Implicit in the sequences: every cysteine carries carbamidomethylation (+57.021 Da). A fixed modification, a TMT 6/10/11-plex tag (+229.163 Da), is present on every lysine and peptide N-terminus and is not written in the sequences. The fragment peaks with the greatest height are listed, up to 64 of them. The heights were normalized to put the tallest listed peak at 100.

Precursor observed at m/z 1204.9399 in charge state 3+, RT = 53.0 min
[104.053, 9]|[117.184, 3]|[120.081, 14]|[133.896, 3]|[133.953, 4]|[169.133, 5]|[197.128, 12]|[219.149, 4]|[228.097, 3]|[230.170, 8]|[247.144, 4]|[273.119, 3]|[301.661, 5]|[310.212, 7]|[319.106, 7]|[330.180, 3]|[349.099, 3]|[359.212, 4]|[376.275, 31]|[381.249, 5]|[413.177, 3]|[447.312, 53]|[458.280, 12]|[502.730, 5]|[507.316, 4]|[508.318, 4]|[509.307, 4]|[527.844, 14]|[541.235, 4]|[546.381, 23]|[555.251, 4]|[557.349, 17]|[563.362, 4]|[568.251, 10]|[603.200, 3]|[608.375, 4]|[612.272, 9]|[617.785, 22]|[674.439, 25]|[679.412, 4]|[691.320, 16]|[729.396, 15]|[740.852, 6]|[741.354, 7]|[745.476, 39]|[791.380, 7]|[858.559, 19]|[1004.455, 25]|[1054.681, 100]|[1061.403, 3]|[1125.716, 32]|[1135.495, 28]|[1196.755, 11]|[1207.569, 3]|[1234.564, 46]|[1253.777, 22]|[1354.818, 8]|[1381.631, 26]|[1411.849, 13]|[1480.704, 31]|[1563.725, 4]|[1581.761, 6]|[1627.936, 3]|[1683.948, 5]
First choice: EVVGDCDMVFVTCGMGGGTGTGAAPVIAQVAK, probability 99%
PTMs: only the fixed ones
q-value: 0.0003
Taxon: Oceanidesulfovibrio marinus
Neutral mass: 3611.798 Da
Residues the ladder does not order: G4-D5, C6-D7, C13-M15, G16-T19, P25-V26
Peak assignments:
mz,ion
104.05,imm. M
120.08,imm. F
169.13,internal PV-CO
197.13,internal PV
219.15,internal VF-CO
230.17,whole tag
247.14,internal VF
273.12,internal GGGT
310.21,internal PVI
319.11,internal TCG
349.10,internal CGM
359.21,b1
376.28,y1
381.25,internal APVI
447.31,y2
458.28,b2
509.31,internal PVIAQ
527.84,y8(2+)
546.38,y3
557.35,b3
563.36,y9(2+)
608.38,internal PVIAQV
674.44,y4
729.40,b5
745.48,y5
858.56,y6
1004.46,b7
1054.68,y8
1125.72,y9
1135.50,b8
1196.76,y10
1234.56,b9
1253.78,y11
1354.82,y12
1381.63,b10
1411.85,y13
1480.70,b11
1563.73,b12-H2O
1581.76,b12
1683.95,y17

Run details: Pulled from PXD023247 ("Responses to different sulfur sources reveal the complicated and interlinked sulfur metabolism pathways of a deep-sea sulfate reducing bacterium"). The origin of the sample is Oceanidesulfovibrio marinus. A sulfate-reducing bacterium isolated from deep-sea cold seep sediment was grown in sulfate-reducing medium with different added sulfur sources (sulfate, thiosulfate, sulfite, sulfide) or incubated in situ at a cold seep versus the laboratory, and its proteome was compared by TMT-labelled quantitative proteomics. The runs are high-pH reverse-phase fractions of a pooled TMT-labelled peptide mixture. Conditions of this sample: run type: fraction series; strain: CS1; material: cells. Digestion enzyme: trypsin. Data were collected with HCD fragmentation on Q Exactive Plus.